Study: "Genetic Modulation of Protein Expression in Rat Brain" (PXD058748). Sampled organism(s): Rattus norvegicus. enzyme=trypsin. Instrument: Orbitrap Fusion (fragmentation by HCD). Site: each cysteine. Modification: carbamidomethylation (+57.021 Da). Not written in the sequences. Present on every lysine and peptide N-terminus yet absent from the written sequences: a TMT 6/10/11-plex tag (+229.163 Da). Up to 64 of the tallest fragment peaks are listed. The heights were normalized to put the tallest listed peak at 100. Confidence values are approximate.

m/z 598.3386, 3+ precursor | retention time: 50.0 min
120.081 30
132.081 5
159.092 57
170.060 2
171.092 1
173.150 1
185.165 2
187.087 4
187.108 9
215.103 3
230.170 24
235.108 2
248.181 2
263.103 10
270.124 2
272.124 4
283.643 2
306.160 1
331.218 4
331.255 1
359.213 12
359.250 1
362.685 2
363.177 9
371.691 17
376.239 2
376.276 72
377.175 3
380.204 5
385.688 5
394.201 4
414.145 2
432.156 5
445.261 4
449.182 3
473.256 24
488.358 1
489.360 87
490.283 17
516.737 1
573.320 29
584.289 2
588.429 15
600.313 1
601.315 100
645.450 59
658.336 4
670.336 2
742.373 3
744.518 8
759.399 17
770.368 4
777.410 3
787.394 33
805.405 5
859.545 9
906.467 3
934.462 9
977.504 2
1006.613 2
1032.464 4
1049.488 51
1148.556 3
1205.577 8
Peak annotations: 120.081 [imm F], 159.092 [imm W], 187.108 [internal DV-CO], 215.103 [internal DV], 230.170 [cleaved tag], 235.108 [internal FD-CO], 263.103 [internal FD], 272.124 [internal DVG], 331.218 [a1], 359.213 [b1], 359.250 [y1-NH3], 376.276 [y1], 445.261 [a2], 449.182 [internal WFD], 473.256 [b2], 489.360 [y2], 573.320 [a3], 584.289 [b3-NH3], 588.429 [y3], 601.315 [b3], 645.450 [y4], 744.518 [y5], 759.399 [a4], 770.368 [b4-NH3], 787.394 [b4], 859.545 [y6], 906.467 [a5], 934.462 [b5], 1006.613 [y7], 1032.464 [b6-NH3], 1049.488 [b6], 1148.556 [b7], 1205.577 [b8]
Best match: ENQWFDVGVIK [very strong]
Mods: only the fixed ones
Molecular formula: C78[13C]8H131N17[15N]2O22
Monoisotopic mass: 1791.9925 Da
Error: +0.8 ppm
Intensity explained: 86%
Protein match: Host cell factor 1 (Hcfc1, D3ZN95)
Residues: 1820-1830
Stretches of unproven order: none